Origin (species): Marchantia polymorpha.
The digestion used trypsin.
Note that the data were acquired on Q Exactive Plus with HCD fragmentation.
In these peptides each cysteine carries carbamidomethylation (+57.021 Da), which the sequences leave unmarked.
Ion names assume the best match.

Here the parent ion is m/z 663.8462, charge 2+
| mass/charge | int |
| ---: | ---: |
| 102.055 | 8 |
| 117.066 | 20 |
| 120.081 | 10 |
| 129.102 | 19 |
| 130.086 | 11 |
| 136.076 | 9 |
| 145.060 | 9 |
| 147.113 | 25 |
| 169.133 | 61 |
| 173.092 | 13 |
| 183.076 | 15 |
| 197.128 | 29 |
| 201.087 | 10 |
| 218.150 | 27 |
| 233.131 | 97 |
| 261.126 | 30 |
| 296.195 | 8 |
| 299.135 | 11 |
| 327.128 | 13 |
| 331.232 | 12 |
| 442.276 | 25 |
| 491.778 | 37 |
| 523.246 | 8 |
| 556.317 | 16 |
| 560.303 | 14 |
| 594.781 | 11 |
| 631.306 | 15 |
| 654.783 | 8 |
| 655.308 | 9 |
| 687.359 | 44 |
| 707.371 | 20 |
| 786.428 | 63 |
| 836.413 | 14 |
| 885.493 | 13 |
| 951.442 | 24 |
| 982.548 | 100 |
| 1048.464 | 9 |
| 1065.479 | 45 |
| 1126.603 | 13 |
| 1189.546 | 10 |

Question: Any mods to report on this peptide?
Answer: No.

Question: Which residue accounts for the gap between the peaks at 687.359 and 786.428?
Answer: The difference is 99.069, which corresponds to valine (V), residue mass 99.068.

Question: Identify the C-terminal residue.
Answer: Arginine [R].

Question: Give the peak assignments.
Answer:
  102.055 a1
  117.066 internal-GS-CO
  145.060 internal-GS
  169.133 internal-PV-CO
  173.092 a2
  183.076 b2-H2O
  197.128 internal-PV
  201.087 b2
  296.195 internal-PVV
  327.128 b4-H2O
  442.276 y4
  491.778 y9²⁺
  523.246 b6-H2O
  556.317 y5
  687.359 y6
  786.428 y7
  885.493 y8
  982.548 y9
  1126.603 y11

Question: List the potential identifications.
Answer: EAGSPVVMNPIGR (0.99)
Likely interfering peptide: M[Oxidation]LNDEFNDIAK [z=2] - y1 147.113, y2 218.150, b2 261.126, y3 331.232, y5 560.303, y6 707.371, y7 836.413, y8 951.442, y9 1065.479